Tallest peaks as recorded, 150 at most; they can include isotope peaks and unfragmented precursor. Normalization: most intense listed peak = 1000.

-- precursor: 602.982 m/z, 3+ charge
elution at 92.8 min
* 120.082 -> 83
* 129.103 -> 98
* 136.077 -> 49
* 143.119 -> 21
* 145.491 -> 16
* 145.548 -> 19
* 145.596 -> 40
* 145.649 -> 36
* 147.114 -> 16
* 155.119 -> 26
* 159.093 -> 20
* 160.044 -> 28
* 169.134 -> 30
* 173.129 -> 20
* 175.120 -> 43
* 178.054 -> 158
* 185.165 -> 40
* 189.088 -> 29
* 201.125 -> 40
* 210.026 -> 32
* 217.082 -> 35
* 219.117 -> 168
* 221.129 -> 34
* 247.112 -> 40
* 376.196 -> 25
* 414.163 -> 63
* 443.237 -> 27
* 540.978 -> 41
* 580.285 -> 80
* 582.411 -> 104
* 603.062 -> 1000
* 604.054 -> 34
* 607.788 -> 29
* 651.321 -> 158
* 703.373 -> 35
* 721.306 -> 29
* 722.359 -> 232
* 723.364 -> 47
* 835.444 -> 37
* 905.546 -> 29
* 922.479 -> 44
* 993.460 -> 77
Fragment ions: 175.120 = y1 +R, 580.285 = y4 +YNQ, 651.321 = y5 +A, 722.359 = y6 +A, 835.444 = y7 +L, 922.479 = y8 +S, 247.112 = b2 +M(ox)V, 443.237 = b4 +PV, 219.117 = a2, 173.129 = internal SL-CO, 201.125 = internal SL, 136.077 = imm. Y, 723.364 = y6 13C
What it could be:
1. M(ox)VPVSVQQSLAAYNQR - 0.99
Formula: C77H127N23O25S
Backbone bonds with an ion: 8 of 15
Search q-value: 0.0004
Source protein: Programmed cell death 6-interacting protein (PDCD6IP, Q8WUM4)

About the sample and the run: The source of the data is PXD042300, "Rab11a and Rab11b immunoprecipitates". The material is from Homo sapiens. Experimental condition: strain: HEK293T; material: cell lysate immunoprecipitate; genotype: transient overexpression of 3xFLAG-RAB11B; treatment: pull-down bait: FLAG-RAB11B; extract: anti-FLAG M2 immunoprecipitate, SDS-PAGE in-gel trypsin digest. The sample was digested using trypsin. Instrument used: Q Exactive HF. Fragmentation used: HCD.